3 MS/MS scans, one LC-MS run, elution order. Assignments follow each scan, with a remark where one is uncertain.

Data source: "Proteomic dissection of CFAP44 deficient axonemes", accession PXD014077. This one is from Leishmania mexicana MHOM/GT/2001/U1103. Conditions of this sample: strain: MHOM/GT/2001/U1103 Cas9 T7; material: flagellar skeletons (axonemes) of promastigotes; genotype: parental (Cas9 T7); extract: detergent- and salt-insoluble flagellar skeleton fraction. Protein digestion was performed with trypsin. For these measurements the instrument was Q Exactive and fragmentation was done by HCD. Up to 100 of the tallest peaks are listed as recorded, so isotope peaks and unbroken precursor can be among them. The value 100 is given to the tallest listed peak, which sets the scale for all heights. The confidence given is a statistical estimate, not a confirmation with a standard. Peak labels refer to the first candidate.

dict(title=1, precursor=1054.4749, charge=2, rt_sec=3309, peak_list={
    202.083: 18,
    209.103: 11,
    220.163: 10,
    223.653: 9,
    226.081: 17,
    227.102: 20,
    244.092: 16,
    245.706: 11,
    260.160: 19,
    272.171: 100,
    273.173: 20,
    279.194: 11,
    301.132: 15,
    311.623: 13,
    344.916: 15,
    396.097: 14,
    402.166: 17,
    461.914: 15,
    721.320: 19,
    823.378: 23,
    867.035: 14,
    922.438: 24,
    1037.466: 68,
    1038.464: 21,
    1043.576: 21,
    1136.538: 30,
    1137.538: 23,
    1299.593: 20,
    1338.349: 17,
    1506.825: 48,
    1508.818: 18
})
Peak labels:
m/z 260.16: y2
m/z 823.38: b8
m/z 922.44: b9
m/z 1037.47: b10
m/z 1038.46: b10 13C
m/z 1136.54: b11
m/z 1137.54: b11 13C
m/z 1299.59: b12
Match: GSPEMLHAVDVYM[Oxidation]ASNELQ picked at isotope +1
Confidence in the match: tentative, 60%
Other candidates: GSPEMLHAVDVYM[Oxidation]ASN[Deamidated]ELQ - speculative, 25%
Deamidation and a 13C precursor both add about 1 Da.
Source protein: C2 domain-containing protein (LMXM_33_2540, E9B545); Measured neutral mass: 2106.935 Da (M+1 peak)

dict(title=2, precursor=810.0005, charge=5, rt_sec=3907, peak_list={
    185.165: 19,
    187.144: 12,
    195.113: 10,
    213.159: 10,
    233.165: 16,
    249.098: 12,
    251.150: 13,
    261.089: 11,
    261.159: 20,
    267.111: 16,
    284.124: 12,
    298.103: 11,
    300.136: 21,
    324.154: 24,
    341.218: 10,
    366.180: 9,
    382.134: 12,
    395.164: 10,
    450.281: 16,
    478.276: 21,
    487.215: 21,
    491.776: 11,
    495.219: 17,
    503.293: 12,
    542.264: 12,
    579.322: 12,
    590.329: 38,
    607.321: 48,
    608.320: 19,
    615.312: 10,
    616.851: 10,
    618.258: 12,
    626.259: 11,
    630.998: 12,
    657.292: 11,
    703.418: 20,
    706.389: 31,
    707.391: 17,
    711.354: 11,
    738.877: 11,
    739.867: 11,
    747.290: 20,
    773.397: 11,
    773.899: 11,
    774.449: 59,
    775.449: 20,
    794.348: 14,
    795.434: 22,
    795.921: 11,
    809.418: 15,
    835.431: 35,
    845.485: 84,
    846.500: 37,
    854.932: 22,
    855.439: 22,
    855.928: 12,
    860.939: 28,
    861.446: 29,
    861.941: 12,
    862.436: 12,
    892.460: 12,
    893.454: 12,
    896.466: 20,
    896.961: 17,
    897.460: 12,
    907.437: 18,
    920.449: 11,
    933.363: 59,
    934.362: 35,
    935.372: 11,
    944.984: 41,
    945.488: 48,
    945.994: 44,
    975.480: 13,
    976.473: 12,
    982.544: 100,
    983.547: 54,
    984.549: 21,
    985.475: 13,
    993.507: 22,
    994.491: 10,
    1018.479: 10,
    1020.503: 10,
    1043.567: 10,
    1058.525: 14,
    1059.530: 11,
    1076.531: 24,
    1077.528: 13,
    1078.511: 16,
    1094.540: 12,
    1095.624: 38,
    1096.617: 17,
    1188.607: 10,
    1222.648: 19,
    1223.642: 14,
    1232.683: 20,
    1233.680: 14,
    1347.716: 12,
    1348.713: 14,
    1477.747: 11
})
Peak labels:
m/z 185.17: a2
m/z 195.11: int. PP
m/z 213.16: b2
m/z 249.10: int. HE-H2O
m/z 251.15: int. HL
m/z 261.09: int. ME
m/z 267.11: int. HE
m/z 284.12: int. ADP
m/z 300.14: int. PAM
m/z 324.15: int. PPE
m/z 341.22: b3
m/z 366.18: int. HEV
m/z 382.13: int. EDH
m/z 450.28: a4
m/z 478.28: b4
m/z 491.78: y9^2
m/z 495.22: int. HEVE
m/z 503.29: y4
m/z 542.26: int. PAMLE
m/z 579.32: a5
m/z 590.33: y5
m/z 607.32: b5
m/z 608.32: b5 13C
m/z 616.85: y11^2
m/z 618.26: int. PPEYM
m/z 657.29: int. PAMLED
m/z 703.42: y6
m/z 706.39: b6
m/z 707.39: b6 13C
m/z 738.88: y13^2
m/z 773.40: b14^2
m/z 773.90: b14^2 13C
m/z 774.45: y7
m/z 775.45: y7 13C
m/z 795.43: y14^2
m/z 835.43: b7
m/z 845.49: y8
m/z 854.93: b15^2
m/z 855.44: b15^2 13C
m/z 860.94: y15^2
m/z 861.45: y15^2 13C
m/z 861.94: y15^2 13C2
m/z 862.44: y15^2 13C3
m/z 892.46: b8
m/z 896.47: y16^2
m/z 896.96: y16^2 13C
m/z 897.46: y16^2 13C2
m/z 920.45: b16^2
m/z 944.98: y17^2
m/z 945.49: y17^2 13C
m/z 945.99: y17^2 13C2
m/z 975.48: b9-H2O
m/z 982.54: y9
m/z 983.55: y9 13C
m/z 984.55: y9 13C2
m/z 993.51: b9
m/z 1020.50: b18^2
m/z 1076.53: b10-H2O
m/z 1077.53: b10-H2O 13C
m/z 1094.54: b10
m/z 1095.62: y10
m/z 1222.65: b11
m/z 1223.64: b11 13C
m/z 1232.68: y11
m/z 1233.68: y11 13C
m/z 1347.72: y12
m/z 1348.71: y12 13C
Match: LVQHEVEGTTKPPEYMEADPAMLEDHLHAAISNLTR picked at isotope +3
Confidence in the match: firm, 99%
Other candidates: none
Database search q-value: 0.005; Source protein: Dynein heavy chain (LMXM_28_2880, E9B0B0); Measured neutral mass: 4044.966 Da (M+3 peak)

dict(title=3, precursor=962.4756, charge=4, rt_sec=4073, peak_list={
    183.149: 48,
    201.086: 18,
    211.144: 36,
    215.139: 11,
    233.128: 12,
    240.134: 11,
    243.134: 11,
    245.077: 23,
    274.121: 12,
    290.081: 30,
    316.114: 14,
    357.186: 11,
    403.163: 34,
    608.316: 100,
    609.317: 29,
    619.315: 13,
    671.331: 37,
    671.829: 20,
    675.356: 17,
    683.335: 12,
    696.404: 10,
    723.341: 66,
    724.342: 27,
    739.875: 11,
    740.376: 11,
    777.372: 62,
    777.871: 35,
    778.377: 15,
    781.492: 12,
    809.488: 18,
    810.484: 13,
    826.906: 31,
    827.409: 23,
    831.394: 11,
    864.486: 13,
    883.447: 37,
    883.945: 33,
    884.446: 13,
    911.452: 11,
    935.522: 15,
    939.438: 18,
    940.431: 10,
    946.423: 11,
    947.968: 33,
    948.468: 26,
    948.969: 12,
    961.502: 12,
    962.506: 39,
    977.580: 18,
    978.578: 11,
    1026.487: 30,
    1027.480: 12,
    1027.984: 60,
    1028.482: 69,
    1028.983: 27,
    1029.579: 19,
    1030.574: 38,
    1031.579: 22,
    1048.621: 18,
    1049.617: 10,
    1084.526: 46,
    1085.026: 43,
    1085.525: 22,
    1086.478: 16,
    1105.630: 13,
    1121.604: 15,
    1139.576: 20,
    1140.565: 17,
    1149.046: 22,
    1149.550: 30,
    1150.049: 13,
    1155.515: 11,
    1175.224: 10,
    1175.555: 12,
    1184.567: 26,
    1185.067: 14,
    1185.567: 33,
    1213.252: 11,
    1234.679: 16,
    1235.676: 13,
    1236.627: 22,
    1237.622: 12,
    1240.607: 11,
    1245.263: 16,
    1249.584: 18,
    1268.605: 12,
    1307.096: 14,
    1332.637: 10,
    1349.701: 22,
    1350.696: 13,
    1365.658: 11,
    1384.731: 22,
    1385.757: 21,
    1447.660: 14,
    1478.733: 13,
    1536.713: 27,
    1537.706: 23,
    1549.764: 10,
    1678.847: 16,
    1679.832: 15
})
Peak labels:
m/z 183.15: a2
m/z 201.09: int. EA
m/z 211.14: b2
m/z 215.14: int. EL-CO
m/z 240.13: int. PAA
m/z 243.13: int. EL
m/z 245.08: int. ED
m/z 274.12: int. LC[Carbamidomethyl]
m/z 290.08: int. C[Carbamidomethyl]E
m/z 316.11: int. DEA
m/z 357.19: y3-NH3
m/z 403.16: int. ELC[Carbamidomethyl]
m/z 608.32: y5
m/z 609.32: y5 13C
m/z 671.33: y11^2
m/z 671.83: y11^2 13C
m/z 675.36: b13^2
m/z 696.40: int. PLSLRE
m/z 723.34: y6
m/z 724.34: y6 13C
m/z 739.88: b14^2
m/z 740.38: b14^2 13C
m/z 777.37: y13^2
m/z 777.87: y13^2 13C
m/z 778.38: y13^2 13C2
m/z 781.49: a7
m/z 809.49: b7
m/z 826.91: y14^2
m/z 827.41: y14^2 13C
m/z 883.45: y15^2
m/z 883.95: y15^2 13C
m/z 884.45: y15^2 13C2
m/z 947.97: y16^2
m/z 948.47: y16^2 13C
m/z 948.97: y16^2 13C2
m/z 977.58: b9
m/z 978.58: b9 13C
m/z 1027.98: y17^2
m/z 1028.48: y17^2 13C
m/z 1028.98: y17^2 13C2
m/z 1048.62: b10
m/z 1049.62: b10 13C
m/z 1084.53: y18^2
m/z 1085.03: y18^2 13C
m/z 1085.53: y18^2 13C2
m/z 1086.48: y9
m/z 1105.63: b11
m/z 1149.05: y19^2
m/z 1149.55: y19^2 13C
m/z 1150.05: y19^2 13C2
m/z 1184.57: y20^2
m/z 1185.07: y20^2 13C
m/z 1185.57: y20^2 13C2
m/z 1234.68: b12
m/z 1235.68: b12 13C
m/z 1349.70: b13
m/z 1350.70: b13 13C
m/z 1536.71: y13-NH3
m/z 1537.71: y13-NH3 13C
Match: LPLSLREPAAGEDEAELC[Carbamidomethyl]ELVPDRVFTDDAYAQR picked at isotope +1
Confidence in the match: firm, 99%
Other candidates: none
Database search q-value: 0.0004; Source protein: Uncharacterized protein (LMXM_27_1950, E9AZ99); Measured neutral mass: 3845.873 Da (M+1 peak)